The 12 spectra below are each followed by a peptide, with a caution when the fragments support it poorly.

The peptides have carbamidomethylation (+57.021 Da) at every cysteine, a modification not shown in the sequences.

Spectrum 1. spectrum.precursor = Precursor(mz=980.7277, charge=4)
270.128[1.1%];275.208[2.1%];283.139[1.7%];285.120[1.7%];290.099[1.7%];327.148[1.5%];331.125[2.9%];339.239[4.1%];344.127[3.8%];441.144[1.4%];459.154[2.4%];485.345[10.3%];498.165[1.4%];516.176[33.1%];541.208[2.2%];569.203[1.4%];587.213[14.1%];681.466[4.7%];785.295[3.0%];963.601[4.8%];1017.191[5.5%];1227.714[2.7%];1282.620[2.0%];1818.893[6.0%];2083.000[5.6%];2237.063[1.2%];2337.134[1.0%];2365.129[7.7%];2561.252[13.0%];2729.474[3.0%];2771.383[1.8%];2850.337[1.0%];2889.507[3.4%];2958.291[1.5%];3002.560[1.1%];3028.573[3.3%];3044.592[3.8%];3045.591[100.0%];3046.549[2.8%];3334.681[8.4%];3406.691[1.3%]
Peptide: unknown

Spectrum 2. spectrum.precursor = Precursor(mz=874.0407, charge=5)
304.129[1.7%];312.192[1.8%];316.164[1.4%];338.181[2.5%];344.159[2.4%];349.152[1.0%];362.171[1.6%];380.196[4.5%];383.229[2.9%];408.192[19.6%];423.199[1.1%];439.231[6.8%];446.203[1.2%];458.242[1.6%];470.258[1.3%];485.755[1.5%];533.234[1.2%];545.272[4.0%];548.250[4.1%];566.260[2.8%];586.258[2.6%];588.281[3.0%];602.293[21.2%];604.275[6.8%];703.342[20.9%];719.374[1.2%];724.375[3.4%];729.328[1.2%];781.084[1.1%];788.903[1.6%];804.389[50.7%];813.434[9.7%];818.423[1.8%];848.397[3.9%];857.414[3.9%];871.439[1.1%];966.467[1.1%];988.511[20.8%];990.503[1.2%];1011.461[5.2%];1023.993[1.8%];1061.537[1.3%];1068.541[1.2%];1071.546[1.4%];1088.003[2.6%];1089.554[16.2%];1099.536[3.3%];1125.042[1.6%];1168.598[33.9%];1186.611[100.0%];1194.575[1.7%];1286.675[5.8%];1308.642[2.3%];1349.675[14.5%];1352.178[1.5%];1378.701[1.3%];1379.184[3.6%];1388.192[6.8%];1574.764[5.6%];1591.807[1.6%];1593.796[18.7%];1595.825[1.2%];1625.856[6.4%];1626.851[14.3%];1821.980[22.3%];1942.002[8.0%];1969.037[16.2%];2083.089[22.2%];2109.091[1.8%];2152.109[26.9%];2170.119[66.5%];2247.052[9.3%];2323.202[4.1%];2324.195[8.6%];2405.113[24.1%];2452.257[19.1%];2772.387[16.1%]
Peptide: VEIGAGDKKKEMPLEPVFNSPGQYSAPFYPTIATTYTYR
Probability correct: 99%
Ions assigned:
1186.611  y10
2170.119  b20
804.389  y6
1168.598  y10-H2O
2152.109  b20-H2O
1821.980  b17
2083.089  b19
602.293  y4
703.342  y5
988.511  y8
408.192  PFY internal
2452.257  b23
1593.796  y13
1089.554  y9
1969.037  b18
1349.675  y11
813.434  b15²⁺
2324.195  b22
604.275  PGQYSA internal
439.231  y3
1625.856  b15
1286.675  b12
545.272  PVFNS internal
857.414  y7-H2O
383.229  PTIA internal
338.181  y2
344.159  YPT-H2O internal
312.192  PTI internal
458.242  PVFN internal
362.171  YPT internal
485.755  y8-H2O²⁺
1071.546  y9-H2O
316.164  APF internal
470.258  b5
446.203  FNSP internal
719.374  PFYPTI internal
533.234  PGQYS internal
349.152  FNS internal

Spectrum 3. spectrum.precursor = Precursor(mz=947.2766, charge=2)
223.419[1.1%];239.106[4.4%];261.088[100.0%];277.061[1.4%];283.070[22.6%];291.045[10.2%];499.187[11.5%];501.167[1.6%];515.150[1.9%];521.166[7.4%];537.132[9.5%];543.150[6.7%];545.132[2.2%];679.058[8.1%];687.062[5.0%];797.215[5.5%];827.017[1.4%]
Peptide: no reliable match

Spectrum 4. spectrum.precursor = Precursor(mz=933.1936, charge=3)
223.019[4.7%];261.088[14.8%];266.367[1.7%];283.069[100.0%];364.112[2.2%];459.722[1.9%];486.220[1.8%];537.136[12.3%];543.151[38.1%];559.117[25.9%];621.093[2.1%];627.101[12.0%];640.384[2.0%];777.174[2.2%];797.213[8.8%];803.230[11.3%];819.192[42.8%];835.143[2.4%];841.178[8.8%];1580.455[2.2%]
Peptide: none found

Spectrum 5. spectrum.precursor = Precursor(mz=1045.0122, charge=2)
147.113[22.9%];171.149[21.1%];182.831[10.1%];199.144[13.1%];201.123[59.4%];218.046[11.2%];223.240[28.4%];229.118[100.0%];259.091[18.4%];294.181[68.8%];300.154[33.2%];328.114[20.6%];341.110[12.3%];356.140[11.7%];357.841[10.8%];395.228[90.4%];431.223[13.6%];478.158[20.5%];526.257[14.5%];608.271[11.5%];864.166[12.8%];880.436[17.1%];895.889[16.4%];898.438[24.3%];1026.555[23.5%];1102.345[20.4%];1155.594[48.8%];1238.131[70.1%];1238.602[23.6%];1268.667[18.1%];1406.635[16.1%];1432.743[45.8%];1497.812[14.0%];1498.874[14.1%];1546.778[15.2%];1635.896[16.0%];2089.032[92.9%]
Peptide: no confident match

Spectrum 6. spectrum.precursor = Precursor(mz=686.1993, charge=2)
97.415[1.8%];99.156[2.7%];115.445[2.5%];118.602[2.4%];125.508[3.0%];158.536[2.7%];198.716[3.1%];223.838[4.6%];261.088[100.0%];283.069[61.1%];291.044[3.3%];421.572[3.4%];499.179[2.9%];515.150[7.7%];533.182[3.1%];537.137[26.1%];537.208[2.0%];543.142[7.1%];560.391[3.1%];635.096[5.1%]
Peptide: no confident match

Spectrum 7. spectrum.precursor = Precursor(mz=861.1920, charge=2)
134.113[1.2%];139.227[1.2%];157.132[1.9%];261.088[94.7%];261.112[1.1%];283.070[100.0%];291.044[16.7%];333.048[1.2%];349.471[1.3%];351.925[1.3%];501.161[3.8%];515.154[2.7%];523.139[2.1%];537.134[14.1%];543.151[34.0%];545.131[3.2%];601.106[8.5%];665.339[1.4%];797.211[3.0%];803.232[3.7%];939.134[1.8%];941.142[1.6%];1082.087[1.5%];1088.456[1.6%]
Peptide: unknown

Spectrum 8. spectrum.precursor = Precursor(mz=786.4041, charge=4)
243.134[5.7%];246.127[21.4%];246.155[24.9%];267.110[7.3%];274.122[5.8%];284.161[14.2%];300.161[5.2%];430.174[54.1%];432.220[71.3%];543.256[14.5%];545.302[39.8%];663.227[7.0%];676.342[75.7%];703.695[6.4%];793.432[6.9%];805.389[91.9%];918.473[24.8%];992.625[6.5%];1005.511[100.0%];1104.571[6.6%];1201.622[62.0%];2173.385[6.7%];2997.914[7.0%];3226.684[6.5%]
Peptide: unidentified

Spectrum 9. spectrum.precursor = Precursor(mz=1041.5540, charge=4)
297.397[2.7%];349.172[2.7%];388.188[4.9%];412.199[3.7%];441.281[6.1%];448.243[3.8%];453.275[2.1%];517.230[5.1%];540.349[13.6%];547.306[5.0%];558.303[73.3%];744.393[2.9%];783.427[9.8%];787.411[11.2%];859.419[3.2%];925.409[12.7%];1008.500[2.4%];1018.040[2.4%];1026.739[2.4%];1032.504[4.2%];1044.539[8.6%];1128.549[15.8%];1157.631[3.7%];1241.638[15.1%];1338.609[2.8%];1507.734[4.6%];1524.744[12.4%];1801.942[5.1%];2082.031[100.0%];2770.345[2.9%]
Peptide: KAQLVSCPGCMAVTSLLALKPLIENNLIDTEHVVVDSK
Probability correct: 90%
Ions assigned:
1128.549  y10
1241.638  y11
540.349  b5
787.411  b7
783.427  y7
441.281  b4
547.306  y5
448.243  y4
349.172  y3
1018.040  y18²⁺

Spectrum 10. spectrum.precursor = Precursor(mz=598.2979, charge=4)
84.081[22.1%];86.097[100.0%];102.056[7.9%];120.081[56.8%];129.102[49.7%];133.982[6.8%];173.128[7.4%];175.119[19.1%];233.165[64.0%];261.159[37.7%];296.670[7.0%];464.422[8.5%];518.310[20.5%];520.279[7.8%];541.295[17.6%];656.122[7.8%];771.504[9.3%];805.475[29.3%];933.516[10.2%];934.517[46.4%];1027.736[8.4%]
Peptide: not identified

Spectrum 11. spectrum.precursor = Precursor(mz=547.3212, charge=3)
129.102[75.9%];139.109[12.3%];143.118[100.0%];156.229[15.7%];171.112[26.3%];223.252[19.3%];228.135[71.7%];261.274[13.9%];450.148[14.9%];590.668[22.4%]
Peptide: AVGVAGVDGGILKAERK
Probability correct: 30%
Ions assigned:
143.118  a2
129.102  y1-H2O
228.135  b3
171.112  b2

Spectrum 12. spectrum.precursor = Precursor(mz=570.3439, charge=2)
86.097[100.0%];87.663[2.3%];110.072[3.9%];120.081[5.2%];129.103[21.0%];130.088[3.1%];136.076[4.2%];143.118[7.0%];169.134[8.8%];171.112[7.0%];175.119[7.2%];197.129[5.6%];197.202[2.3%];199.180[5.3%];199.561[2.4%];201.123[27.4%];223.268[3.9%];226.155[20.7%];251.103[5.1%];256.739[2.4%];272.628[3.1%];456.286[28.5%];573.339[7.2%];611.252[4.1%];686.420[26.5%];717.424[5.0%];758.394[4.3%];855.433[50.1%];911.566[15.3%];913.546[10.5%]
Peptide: DLPKLVEGLR
Probability correct: 65%
Ions assigned:
86.097  imm L/I
456.286  y8²⁺
201.123  a2
686.420  y6
226.155  PK internal
911.566  y8
573.339  y5
175.119  y1
171.112  GL internal
143.118  GL-CO internal

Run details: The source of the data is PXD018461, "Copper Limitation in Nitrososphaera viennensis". Sample organism: Nitrososphaera viennensis EN76. Digestion protease: trypsin. These spectra were measured on Q Exactive Plus. Fragment m/z values are singly charged equivalents where a charge could be assigned, and as recorded otherwise.